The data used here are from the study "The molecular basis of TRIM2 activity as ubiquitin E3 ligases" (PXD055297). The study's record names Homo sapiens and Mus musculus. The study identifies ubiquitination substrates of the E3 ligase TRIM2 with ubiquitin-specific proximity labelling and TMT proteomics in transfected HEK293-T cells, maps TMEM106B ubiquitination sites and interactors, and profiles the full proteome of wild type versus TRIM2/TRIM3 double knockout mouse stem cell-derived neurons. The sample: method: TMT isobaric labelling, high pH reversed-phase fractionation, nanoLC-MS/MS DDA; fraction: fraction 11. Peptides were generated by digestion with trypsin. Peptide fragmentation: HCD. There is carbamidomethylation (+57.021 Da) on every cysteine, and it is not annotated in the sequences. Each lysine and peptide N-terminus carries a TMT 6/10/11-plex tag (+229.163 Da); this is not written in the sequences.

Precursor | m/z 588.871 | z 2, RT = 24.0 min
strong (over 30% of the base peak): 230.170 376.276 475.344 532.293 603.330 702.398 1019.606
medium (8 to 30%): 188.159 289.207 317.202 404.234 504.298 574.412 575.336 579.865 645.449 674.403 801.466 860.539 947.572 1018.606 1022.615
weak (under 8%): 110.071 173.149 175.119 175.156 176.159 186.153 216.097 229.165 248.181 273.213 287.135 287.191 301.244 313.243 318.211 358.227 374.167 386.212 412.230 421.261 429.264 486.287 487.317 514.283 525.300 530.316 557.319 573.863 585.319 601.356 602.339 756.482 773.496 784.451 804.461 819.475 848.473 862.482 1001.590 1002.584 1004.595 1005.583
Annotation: y1+ +K (376.28), y2+ +V (475.34), y3+ +V (574.41), y4+ +A (645.45), y6+ +SQ (860.54), b1+ +S (317.20), b2+ +S (404.23), b3+ +Q (532.29), b4+ +A (603.33), b5+ +V (702.40), b6+ +V (801.47), y5-NH3+ (756.48), b3-H2O+ (514.28), b4-H2O+ (585.32), a1+ (289.21), a3+ (504.30), a4+ (575.34), a5+ (674.40), parent-H2O++ (579.87), internal SQ (216.10), internal SQA (287.14), cleaved tag (230.17)
Peptide candidates:
1. SSQAVVK | 0.99
Modified residues: only the fixed ones | Calculated mass: 1175.7280 Da | Intensity explained: 70% | Backbone bonds with an ion: 6 of 6 | Protein's organism: Mus musculus | Neutral mass: 1175.727 Da | Residues the ladder does not order: none